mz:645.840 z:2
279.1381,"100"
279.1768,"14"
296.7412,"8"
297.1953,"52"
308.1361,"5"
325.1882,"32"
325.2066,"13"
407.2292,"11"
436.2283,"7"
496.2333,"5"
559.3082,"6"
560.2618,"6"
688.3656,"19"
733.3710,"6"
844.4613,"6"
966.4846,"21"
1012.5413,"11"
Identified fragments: {"y2": 279.1381, "a4": 297.1953, "b4": 325.1882, "y8": 966.4846, "y3": 407.2292, "b10": 1012.5413, "internal-PHSHT": 560.2618, "b6": 559.3082}
Suggested sequence: APGVPHSHTKPY (0.70)
Measured neutral mass: 1289.665 Da

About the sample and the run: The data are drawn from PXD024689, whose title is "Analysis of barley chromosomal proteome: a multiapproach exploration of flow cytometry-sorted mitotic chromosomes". The biological source of the sample is Hordeum vulgare. Conditions of this sample: strain: Morex. Proteins were subjected to digestion with trypsin. Acquisition instrument: maXis.